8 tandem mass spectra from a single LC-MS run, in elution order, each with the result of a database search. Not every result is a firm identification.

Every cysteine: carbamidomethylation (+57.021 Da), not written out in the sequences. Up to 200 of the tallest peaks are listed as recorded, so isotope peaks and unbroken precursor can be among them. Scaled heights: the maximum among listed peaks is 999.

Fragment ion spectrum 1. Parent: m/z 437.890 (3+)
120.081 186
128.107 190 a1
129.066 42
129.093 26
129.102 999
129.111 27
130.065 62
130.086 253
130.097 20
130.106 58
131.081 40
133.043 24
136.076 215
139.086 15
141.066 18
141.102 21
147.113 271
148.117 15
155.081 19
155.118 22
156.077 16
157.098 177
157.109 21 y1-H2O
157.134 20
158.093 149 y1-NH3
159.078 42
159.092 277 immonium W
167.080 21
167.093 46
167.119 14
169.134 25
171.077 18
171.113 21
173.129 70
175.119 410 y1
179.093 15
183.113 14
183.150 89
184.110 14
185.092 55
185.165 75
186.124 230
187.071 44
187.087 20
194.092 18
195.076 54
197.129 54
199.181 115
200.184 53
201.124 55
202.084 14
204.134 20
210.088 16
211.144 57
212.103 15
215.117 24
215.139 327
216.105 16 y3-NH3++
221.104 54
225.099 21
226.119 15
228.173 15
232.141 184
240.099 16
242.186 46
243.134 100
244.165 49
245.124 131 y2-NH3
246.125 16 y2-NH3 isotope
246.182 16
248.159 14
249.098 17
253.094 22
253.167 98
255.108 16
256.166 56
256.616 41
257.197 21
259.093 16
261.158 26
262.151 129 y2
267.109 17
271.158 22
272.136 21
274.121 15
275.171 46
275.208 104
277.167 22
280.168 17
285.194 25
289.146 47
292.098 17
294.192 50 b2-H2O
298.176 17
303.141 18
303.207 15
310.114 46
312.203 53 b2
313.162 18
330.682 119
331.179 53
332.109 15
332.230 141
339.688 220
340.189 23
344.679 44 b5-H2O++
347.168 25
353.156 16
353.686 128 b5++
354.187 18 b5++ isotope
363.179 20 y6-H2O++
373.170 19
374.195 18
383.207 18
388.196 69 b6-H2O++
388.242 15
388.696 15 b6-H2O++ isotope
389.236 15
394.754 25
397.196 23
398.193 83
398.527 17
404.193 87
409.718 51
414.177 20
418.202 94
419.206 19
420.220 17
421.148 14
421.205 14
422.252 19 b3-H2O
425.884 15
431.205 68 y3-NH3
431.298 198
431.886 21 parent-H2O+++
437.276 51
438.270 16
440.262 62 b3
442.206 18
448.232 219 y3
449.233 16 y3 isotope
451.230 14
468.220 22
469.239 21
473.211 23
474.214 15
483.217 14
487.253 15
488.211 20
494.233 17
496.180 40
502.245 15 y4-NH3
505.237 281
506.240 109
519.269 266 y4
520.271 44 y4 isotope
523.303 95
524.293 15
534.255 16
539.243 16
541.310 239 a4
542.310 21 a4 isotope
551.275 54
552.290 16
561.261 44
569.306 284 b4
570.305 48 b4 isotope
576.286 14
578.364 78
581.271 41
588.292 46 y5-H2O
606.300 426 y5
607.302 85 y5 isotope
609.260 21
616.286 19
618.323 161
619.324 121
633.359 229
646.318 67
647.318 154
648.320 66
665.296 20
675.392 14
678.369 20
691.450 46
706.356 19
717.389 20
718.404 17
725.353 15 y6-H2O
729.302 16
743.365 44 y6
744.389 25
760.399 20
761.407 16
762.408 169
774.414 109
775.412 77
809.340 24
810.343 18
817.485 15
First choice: [Acetyl]-LRQEHSAWSR (strong)
Modifications: acetylation on the N-terminus | Residues the ladder does not order: L1-R2

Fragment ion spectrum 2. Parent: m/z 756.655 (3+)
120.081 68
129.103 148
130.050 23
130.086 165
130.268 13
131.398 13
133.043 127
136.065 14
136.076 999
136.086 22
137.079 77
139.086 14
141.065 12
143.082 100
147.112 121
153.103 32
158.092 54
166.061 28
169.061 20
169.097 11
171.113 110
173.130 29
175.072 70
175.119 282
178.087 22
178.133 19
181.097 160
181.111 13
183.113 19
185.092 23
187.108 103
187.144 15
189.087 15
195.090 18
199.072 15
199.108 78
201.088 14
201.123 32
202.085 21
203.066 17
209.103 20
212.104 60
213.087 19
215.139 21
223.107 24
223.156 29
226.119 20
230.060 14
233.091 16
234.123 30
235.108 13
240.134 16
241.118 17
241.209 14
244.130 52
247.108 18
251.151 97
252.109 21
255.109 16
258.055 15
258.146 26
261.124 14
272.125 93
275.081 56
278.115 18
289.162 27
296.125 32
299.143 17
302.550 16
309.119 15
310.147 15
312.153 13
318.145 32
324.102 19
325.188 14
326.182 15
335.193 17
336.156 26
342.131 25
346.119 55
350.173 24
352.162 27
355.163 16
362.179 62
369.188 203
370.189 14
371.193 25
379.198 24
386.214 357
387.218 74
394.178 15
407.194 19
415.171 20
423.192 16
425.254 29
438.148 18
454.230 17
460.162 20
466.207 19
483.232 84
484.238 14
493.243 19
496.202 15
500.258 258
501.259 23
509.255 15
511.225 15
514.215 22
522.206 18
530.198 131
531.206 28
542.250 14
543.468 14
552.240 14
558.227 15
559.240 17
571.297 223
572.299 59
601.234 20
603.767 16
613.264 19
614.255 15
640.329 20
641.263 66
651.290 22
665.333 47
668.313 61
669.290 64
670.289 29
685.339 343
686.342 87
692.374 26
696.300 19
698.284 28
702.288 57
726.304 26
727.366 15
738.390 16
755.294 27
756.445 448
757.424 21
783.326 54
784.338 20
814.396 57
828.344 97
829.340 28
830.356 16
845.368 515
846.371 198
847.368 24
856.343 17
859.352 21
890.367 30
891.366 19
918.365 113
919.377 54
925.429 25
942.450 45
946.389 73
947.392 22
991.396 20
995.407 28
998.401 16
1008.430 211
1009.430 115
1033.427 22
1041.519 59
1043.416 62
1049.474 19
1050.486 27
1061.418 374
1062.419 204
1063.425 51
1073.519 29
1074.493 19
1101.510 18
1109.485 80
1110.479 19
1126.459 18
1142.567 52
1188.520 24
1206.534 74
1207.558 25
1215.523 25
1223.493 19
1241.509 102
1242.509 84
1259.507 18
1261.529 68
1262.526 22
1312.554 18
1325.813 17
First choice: no peptide assigned

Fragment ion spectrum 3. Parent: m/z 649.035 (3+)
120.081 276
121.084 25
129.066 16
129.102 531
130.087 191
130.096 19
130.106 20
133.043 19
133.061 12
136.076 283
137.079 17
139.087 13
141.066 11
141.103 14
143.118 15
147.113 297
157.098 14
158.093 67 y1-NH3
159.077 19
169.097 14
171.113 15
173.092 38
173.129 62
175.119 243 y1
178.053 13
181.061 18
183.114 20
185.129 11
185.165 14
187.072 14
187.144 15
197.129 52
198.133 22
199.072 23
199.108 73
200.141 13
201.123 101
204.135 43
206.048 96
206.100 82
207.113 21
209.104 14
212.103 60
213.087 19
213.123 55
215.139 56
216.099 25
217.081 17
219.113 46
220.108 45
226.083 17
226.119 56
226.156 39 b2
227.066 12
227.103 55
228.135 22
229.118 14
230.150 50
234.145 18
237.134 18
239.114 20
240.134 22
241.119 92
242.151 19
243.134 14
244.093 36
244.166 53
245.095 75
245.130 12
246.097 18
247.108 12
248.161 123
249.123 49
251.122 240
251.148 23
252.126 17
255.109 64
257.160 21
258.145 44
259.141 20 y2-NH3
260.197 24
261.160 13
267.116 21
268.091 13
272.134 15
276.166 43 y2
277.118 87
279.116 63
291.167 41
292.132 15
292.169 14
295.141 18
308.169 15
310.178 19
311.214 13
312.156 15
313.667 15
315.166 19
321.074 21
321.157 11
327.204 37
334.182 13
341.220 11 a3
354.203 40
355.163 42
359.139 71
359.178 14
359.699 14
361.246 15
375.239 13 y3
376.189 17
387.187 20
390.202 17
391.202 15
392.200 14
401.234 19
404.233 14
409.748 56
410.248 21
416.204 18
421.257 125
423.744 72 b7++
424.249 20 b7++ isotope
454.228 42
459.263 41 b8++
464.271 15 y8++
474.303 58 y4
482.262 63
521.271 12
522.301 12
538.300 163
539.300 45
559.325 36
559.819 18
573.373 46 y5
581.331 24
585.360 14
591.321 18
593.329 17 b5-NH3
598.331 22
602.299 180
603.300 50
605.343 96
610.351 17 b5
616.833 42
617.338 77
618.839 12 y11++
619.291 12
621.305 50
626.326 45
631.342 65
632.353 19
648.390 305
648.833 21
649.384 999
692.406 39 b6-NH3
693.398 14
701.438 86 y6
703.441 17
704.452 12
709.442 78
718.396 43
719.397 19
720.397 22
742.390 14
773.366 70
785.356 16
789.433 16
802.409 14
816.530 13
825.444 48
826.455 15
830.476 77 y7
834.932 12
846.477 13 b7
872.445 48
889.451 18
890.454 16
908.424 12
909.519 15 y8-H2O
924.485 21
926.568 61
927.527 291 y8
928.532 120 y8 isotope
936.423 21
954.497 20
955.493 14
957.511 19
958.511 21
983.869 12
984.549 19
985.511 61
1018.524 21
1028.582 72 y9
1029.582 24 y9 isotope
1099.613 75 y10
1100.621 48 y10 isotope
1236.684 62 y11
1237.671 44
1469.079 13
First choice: KPE[Methyl]LQVHATPEQVVVTR (strong)
Modifications: methylation on E3 | Residues the ladder does not order: K1-P2, E3-Q5

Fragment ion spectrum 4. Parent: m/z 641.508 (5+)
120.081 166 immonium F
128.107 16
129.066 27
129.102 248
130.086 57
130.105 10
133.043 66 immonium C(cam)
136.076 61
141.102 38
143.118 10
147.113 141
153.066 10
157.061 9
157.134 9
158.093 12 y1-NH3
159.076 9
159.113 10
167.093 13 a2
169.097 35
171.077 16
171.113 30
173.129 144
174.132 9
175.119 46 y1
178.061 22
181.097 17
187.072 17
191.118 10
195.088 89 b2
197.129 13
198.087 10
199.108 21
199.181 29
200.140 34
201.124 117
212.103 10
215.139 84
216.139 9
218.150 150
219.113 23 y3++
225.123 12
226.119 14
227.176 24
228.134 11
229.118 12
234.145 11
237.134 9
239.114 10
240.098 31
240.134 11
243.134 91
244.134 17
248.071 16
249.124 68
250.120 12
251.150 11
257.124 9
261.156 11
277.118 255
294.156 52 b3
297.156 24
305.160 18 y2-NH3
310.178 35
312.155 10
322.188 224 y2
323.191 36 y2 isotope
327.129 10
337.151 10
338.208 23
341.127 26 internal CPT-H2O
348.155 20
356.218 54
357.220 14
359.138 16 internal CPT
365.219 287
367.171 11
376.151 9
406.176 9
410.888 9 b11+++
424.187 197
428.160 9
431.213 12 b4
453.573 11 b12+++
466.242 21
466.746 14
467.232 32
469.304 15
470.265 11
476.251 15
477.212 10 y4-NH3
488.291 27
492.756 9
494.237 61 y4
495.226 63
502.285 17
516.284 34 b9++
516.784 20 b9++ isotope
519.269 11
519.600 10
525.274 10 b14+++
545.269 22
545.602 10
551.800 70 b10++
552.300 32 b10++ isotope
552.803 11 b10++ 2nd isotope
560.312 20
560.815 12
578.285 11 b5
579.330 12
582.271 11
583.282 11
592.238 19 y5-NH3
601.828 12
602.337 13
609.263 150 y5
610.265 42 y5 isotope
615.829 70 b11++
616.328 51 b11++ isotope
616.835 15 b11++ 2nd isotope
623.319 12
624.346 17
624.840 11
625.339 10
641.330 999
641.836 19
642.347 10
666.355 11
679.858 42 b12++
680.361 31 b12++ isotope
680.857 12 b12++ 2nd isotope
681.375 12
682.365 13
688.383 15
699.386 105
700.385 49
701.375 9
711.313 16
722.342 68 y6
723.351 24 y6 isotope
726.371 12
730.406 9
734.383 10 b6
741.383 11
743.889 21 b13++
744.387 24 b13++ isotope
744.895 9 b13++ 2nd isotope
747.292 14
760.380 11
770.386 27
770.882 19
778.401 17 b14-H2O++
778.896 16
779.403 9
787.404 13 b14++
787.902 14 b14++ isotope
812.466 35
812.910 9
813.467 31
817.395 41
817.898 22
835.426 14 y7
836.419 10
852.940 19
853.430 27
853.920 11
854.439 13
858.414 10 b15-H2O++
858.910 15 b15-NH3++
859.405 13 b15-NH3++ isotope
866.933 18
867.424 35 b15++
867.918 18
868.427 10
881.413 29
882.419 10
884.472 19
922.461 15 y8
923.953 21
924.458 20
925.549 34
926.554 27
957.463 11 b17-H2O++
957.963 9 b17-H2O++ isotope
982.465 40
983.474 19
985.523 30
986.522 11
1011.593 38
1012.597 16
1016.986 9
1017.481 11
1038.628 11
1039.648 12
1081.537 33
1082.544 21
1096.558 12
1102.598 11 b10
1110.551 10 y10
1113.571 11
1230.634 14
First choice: GHVHFRPTVAQQQSCPTCSTSLLN[Deamidated]GDFR isolated at M+2 (strong)
Modifications: deamidation on N24 | Residues the ladder does not order: G1-H2, P7-V9, P16-C18, S19-T20

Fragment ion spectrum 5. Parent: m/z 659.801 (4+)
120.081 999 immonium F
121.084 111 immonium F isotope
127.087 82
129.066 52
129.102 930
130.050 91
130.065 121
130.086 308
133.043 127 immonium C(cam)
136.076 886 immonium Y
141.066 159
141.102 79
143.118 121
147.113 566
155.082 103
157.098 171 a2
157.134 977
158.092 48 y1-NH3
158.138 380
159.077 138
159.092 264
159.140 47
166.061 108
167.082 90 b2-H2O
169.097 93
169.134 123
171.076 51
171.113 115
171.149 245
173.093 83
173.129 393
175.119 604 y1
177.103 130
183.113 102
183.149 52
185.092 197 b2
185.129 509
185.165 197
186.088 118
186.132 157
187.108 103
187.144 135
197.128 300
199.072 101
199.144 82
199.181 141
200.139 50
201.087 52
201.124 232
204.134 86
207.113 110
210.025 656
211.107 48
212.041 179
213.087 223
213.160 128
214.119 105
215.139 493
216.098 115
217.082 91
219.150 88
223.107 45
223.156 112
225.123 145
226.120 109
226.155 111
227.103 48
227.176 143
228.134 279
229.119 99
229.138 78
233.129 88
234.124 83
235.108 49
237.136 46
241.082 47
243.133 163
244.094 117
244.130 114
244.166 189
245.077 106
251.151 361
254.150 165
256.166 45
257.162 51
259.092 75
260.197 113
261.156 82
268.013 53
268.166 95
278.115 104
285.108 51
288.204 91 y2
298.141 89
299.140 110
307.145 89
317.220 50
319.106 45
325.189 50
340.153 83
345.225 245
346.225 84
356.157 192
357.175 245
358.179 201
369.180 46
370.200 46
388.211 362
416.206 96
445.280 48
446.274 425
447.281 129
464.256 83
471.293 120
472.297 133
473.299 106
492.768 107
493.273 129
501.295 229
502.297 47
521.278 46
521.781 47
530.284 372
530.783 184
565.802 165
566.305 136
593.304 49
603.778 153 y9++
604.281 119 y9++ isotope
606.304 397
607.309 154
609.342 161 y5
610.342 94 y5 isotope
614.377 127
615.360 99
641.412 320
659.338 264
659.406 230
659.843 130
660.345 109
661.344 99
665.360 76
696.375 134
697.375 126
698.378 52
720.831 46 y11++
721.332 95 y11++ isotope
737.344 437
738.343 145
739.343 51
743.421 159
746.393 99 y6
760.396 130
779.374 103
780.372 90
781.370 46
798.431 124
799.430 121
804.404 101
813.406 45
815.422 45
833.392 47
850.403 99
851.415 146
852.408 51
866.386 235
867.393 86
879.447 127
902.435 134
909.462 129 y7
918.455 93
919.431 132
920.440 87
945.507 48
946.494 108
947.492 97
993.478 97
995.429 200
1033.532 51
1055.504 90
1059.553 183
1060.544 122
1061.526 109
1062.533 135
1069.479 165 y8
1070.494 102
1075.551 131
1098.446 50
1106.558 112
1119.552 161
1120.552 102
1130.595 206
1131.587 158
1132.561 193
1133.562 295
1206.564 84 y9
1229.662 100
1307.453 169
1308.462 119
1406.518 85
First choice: SPYYNVNDEISFHCYHGYTLR isolated at M+1 (moderate)

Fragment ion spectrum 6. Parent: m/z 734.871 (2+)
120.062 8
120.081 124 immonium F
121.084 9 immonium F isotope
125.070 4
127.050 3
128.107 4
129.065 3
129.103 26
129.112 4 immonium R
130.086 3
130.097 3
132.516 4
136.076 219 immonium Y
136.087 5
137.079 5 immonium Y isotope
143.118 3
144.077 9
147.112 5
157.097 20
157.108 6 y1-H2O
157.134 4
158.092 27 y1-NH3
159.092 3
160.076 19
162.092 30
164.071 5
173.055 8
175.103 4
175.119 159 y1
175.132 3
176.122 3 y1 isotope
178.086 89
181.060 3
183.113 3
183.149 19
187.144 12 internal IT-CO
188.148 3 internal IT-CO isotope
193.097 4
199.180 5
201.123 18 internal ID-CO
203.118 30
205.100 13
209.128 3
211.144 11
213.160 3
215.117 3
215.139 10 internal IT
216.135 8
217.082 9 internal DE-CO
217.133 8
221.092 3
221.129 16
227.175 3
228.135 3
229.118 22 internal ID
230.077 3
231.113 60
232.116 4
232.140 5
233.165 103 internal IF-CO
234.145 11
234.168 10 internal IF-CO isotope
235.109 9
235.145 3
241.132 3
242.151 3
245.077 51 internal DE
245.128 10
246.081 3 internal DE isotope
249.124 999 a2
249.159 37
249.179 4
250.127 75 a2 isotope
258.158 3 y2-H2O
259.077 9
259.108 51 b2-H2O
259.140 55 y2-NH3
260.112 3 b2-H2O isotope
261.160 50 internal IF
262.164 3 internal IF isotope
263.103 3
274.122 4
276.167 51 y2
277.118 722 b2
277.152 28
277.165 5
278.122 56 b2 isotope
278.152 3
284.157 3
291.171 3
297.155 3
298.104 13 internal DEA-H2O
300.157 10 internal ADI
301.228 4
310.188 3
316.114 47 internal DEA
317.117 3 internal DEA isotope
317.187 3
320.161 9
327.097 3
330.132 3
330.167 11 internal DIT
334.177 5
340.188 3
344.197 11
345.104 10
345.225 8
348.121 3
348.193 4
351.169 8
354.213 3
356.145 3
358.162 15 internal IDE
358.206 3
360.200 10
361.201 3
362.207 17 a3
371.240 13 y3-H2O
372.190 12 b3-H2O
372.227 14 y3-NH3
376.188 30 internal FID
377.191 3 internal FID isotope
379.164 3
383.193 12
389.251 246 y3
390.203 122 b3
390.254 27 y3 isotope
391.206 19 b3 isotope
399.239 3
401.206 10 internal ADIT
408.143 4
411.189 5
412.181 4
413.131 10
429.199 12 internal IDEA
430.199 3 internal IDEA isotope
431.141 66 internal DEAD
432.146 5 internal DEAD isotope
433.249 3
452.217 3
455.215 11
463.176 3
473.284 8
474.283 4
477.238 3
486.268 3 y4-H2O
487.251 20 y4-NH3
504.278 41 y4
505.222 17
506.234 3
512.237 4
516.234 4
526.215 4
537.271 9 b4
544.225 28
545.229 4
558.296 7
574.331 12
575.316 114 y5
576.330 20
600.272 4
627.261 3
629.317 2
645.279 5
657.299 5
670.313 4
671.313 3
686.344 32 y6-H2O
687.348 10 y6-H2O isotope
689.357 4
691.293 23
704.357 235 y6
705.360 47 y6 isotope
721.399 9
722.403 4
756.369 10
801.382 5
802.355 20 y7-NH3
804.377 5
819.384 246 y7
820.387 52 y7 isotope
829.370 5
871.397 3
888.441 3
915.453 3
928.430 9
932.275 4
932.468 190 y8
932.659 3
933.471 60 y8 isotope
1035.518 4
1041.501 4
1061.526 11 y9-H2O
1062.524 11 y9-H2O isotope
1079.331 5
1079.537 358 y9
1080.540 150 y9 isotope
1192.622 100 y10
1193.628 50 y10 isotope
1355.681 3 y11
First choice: [Acetyl]-AYIFIDEADITR (strong)
Modifications: acetylation on the N-terminus | Residues the ladder does not order: none

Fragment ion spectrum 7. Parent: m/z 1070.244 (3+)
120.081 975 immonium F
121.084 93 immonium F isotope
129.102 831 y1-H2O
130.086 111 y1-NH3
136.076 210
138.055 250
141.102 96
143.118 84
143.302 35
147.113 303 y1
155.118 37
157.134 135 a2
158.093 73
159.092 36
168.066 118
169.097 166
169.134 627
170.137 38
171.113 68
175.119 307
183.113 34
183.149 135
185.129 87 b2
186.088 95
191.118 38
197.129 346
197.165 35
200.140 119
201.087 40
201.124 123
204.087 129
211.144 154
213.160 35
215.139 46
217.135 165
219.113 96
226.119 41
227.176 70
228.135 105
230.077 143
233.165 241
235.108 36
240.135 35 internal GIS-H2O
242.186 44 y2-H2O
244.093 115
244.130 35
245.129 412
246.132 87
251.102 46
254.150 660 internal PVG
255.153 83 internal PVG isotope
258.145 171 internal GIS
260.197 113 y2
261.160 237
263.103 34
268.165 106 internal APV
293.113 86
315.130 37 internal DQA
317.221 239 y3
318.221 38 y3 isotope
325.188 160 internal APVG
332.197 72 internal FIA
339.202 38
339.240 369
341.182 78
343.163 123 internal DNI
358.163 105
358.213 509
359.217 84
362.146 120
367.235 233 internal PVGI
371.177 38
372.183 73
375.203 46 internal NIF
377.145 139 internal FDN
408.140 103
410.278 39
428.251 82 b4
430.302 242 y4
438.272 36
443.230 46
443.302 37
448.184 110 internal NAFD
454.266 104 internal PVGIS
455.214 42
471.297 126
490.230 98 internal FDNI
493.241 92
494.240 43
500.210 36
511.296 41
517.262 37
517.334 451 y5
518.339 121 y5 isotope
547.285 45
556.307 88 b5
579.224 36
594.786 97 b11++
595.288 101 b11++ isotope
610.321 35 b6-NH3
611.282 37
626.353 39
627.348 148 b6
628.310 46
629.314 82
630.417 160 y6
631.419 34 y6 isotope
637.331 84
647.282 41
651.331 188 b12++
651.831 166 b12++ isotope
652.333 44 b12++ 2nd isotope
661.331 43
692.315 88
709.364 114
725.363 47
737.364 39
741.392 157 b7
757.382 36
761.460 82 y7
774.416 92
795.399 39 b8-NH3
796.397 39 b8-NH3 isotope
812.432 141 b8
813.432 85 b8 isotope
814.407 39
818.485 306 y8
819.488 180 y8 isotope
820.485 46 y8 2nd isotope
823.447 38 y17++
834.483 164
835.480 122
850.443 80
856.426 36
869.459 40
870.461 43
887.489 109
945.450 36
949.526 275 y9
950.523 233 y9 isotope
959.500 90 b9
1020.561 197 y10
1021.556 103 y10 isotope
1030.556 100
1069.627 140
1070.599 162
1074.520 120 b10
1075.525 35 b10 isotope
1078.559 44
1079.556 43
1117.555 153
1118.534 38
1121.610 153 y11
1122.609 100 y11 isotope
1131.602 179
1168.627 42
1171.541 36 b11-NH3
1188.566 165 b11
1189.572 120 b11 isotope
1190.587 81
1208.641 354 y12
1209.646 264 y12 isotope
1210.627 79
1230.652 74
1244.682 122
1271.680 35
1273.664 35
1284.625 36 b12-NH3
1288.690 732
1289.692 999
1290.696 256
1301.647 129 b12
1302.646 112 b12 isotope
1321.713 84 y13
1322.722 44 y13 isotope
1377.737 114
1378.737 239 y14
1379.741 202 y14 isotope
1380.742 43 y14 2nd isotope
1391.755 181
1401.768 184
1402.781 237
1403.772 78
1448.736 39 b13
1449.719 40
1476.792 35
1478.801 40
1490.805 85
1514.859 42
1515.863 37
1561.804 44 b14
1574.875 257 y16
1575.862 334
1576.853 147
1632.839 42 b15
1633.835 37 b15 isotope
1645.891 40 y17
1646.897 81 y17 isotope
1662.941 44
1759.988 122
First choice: ALKDQANAFDNIFIAPVGISTAMGMISLGLK isolated at M+2 (very strong)
Modifications: none | Residues the ladder does not order: A1-L2, K3-D4, P16-V17

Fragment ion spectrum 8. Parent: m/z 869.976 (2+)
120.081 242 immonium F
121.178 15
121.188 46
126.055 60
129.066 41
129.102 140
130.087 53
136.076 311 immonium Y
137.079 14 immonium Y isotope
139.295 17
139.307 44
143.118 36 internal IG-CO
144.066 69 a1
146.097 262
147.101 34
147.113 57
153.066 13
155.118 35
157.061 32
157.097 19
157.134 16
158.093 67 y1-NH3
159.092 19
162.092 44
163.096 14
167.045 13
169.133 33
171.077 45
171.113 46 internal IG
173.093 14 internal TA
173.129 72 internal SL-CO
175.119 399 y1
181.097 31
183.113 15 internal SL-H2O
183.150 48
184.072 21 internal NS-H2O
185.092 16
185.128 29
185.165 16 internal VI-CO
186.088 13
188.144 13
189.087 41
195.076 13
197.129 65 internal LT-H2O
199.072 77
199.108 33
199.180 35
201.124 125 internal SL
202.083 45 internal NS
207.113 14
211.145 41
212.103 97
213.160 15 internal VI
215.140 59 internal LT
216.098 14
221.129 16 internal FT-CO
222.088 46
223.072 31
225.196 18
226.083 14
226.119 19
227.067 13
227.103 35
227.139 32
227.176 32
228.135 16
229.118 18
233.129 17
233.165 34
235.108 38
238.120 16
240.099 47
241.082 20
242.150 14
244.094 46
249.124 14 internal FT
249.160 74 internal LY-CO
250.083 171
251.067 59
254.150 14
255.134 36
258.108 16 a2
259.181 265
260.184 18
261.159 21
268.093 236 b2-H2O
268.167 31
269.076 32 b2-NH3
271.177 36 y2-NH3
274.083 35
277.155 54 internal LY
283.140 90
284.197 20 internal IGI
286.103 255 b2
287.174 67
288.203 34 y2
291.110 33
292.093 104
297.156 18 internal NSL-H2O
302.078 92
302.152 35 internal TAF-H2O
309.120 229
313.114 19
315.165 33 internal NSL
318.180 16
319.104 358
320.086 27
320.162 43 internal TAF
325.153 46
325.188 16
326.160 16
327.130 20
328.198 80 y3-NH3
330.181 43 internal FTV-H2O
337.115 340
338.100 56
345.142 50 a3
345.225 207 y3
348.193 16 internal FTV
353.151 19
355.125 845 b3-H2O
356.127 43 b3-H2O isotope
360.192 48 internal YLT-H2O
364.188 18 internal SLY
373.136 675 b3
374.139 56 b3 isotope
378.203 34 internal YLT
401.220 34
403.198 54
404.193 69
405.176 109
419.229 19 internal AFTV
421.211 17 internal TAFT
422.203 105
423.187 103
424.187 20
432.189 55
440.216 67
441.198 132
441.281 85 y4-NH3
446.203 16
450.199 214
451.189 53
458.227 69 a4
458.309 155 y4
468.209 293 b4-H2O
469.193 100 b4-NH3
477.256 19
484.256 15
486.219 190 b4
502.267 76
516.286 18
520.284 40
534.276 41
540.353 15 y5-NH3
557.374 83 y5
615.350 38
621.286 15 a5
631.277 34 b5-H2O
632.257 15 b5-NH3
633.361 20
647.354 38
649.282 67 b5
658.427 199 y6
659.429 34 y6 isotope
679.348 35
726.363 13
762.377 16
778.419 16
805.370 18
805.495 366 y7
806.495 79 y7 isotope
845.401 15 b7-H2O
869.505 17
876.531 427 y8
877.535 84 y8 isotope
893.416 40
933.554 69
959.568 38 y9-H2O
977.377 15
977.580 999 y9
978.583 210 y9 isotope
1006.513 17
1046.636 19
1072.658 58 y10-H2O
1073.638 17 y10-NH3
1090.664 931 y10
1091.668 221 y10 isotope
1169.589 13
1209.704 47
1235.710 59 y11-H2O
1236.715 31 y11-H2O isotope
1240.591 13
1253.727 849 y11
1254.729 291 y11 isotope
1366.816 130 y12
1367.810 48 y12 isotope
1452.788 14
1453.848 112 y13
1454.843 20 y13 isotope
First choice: [Acetyl]-ENSLYLTAFTVIGIR (strong)
Modifications: acetylation on the N-terminus | Residues the ladder does not order: E1-N2

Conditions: Proteolytic enzyme: trypsin. The measurements used Q Exactive as the mass spectrometer and HCD for fragmentation.